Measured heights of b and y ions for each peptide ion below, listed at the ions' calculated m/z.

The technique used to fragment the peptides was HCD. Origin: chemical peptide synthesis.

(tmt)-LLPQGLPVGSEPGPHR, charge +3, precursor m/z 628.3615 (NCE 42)
175.119: 140 y1
282.156: 20 y5^2
343.254: 539 b1
390.193: 10 y7^2
409.231: 40 y3
456.338: 999 b2
466.252: 40 y4
553.391: 20 b3
563.305: 410 y5
681.450: 160 b4
692.347: 20 y6
738.471: 340 b5
779.379: 30 y7
836.401: 210 y8
851.555: 40 b6
935.469: 100 y9
1032.522: 170 y10

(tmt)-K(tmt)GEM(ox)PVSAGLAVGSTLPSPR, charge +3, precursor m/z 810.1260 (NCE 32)
175.119: 40 y1
272.172: 60 y2
294.218: 40 b1^2
322.728: 30 b2^2
359.204: 40 y3
387.250: 350 b3^2
456.257: 400 y4
457.259: 80 y9^2
460.767: 390 b4^2
509.294: 120 b5^2
558.828: 629 b6^2
569.341: 100 y5
587.428: 40 b1
602.344: 390 b7^2
637.863: 320 b8^2
666.373: 579 b9^2
670.388: 80 y6
722.915: 589 b10^2
754.925: 40 y16^2
757.420: 200 y7
758.434: 809 b11^2
773.492: 80 b3
807.968: 260 b12^2
814.442: 999 y8
836.479: 80 b13^2
879.995: 40 b14^2
913.510: 519 y9
920.528: 70 b4
984.547: 500 y10
987.061: 50 b16^2
1097.631: 70 y11
1154.653: 300 y12
1225.690: 160 y13
1312.722: 310 y14
1411.790: 20 y15
1508.843: 80 y16

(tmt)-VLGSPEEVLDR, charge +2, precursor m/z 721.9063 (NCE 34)
175.119: 999 y1
290.146: 40 y2
329.239: 729 b1
403.230: 40 y3
442.323: 330 b2
499.344: 150 b3
502.298: 230 y4
586.376: 350 b4
631.341: 160 y5
760.384: 10 y6
812.472: 180 b6
857.436: 140 y7
941.514: 260 b7
944.468: 60 y8
1001.490: 240 y9
1040.583: 120 b8
1114.574: 370 y10
1153.667: 30 b9
1268.694: 240 b10

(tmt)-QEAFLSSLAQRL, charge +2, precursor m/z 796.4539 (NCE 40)
132.102: 30 y1
288.203: 150 y2
358.229: 679 b1
416.262: 70 y3
487.271: 849 b2
558.308: 779 b3
600.383: 80 y5
687.415: 100 y6
705.377: 999 b4
730.907: 140 b11^2
774.447: 230 y7
818.461: 340 b5
905.493: 250 b6
992.525: 430 b7
1034.599: 150 y9
1105.636: 380 y10
1176.646: 90 b9
1234.679: 210 y11

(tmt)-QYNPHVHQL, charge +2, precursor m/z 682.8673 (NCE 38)
132.102: 20 y1
260.160: 110 y2
358.229: 190 b1
397.219: 519 y3
435.227: 669 b5^2
484.761: 260 b6^2
496.288: 50 y4
521.292: 210 b2
553.291: 180 b7^2
617.320: 140 b8^2
633.347: 50 y5
635.335: 999 b3
730.399: 60 y6
732.388: 160 b4
869.447: 839 b5
968.515: 290 b6
1007.506: 20 y8

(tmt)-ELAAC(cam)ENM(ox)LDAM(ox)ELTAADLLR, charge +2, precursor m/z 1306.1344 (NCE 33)
175.119: 461 y1
288.203: 154 y2
359.213: 615 b1
401.287: 999 y3
472.297: 692 b2
516.314: 154 y4
543.334: 999 b3
587.351: 230 y5
614.371: 692 b4
658.388: 307 y6
759.436: 307 y7
774.402: 384 b5
872.520: 307 y8
903.444: 461 b6
1001.563: 230 y9
1017.487: 307 b7
1148.598: 77 y10
1164.523: 154 b8
1219.635: 461 y11
1277.607: 154 b9
1334.662: 77 y12
1392.634: 230 b10

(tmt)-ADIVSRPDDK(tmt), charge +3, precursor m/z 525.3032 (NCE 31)
301.207: 60 b1
352.195: 350 y4^2
376.276: 569 y1
416.234: 509 b2
430.245: 20 y5^2
436.264: 679 b6^2
473.761: 40 y6^2
491.303: 579 y2
523.296: 40 y7^2
529.318: 270 b3
542.303: 999 b8^2
579.838: 849 y8^2
599.817: 569 b9^2
606.330: 90 y3
628.387: 280 b4
637.351: 170 y9^2
703.382: 759 y4
715.419: 80 b5
946.516: 20 y6

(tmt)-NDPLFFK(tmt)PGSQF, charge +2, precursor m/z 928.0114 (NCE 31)
294.145: 10 y2
344.213: 70 b1
459.240: 999 b2
535.251: 170 y5
556.293: 20 b3
660.889: 350 b7^2
669.377: 60 b4
698.895: 20 y10^2
709.416: 20 b8^2
737.927: 40 b9^2
781.443: 70 b10^2
816.445: 90 b5
845.472: 150 b11^2
892.509: 120 y6
963.514: 70 b6
1039.577: 90 y7
1186.646: 50 y8
1299.730: 10 y9
1320.772: 70 b7
1396.783: 340 y10
1511.810: 20 y11

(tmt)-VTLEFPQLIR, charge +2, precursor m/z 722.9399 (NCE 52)
175.119: 769 y1
288.203: 110 y2
329.239: 669 b1
401.287: 70 y3
430.286: 779 b2
529.346: 30 y4
543.370: 490 b3
626.398: 120 y5
672.413: 999 b4
773.467: 80 y6
819.481: 180 b5
902.509: 20 y7

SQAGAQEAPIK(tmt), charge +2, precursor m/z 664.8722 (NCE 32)
216.098: 220 b2
287.135: 70 b3
344.156: 40 b4
376.276: 180 y1
415.194: 60 b5
489.360: 40 y2
543.252: 20 b6
557.327: 10 y9^2
586.413: 999 y3
657.450: 450 y4
672.295: 40 b7
743.332: 30 b8
786.492: 260 y5
914.551: 190 y6
985.588: 60 y7
1042.609: 110 y8
1113.646: 80 y9

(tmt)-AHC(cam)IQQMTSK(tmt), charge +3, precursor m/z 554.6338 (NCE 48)
219.637: 170 b2^2
299.652: 420 b3^2
301.207: 609 b1
356.194: 50 b4^2
376.276: 250 y1
420.223: 60 b5^2
438.266: 999 b2
463.308: 320 y2
564.355: 280 y3
598.297: 390 b3
600.297: 20 b8^2
695.396: 100 y4
711.381: 80 b4
823.455: 20 y5
839.440: 30 b5

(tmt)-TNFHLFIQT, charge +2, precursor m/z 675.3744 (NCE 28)
248.124: 180 y2
361.208: 60 y3
365.198: 290 b4^2
421.740: 639 b5^2
495.274: 999 b6^2
508.277: 40 y4
551.816: 539 b7^2
592.329: 70 b3
615.845: 609 b8^2
729.388: 210 b4
842.472: 220 b5
989.541: 170 b6
1102.625: 150 b7

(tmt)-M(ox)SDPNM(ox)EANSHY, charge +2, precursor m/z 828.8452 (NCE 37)
182.081: 20 y1
319.140: 969 y2
377.206: 100 b1
406.172: 350 y3
464.238: 40 b2
520.215: 210 y4
579.265: 999 b3
591.252: 240 y5
676.317: 50 b4
720.295: 90 y6
738.308: 30 b11^2
790.360: 340 b5
867.330: 40 y7
937.396: 70 b6
1066.438: 90 b7
1078.426: 260 y9
1137.475: 90 b8
1251.518: 70 b9
1280.485: 40 y11
1338.550: 60 b10